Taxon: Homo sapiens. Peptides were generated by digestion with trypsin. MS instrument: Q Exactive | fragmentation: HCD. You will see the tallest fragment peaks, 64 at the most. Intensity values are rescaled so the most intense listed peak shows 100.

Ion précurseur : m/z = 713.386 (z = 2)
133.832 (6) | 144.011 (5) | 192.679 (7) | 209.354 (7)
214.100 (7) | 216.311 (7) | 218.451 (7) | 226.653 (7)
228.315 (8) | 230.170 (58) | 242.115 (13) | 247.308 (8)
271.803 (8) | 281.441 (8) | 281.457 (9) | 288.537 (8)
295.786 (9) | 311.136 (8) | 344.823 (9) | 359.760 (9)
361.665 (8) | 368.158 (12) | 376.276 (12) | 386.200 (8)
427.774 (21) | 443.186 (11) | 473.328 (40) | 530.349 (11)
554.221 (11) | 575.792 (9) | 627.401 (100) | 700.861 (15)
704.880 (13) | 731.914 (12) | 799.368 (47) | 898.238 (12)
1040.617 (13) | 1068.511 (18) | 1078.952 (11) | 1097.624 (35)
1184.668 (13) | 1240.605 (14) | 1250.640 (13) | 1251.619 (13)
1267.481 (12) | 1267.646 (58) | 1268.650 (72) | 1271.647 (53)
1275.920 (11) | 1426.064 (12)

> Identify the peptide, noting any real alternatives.
(ac)-AQSGGEARPGPK(tmt)
Certainty: 99%

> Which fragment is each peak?
  230.170 cleaved tag
  242.115 b2
  311.136 b3-H2O
  368.158 b4-H2O
  376.276 y1
  427.774 y6++
  443.186 b5
  473.328 y2
  530.349 y3
  554.221 b6-H2O
  627.401 y4
  704.880 precursor-NH3++
  799.368 b8
  1097.624 y9
  1184.668 y10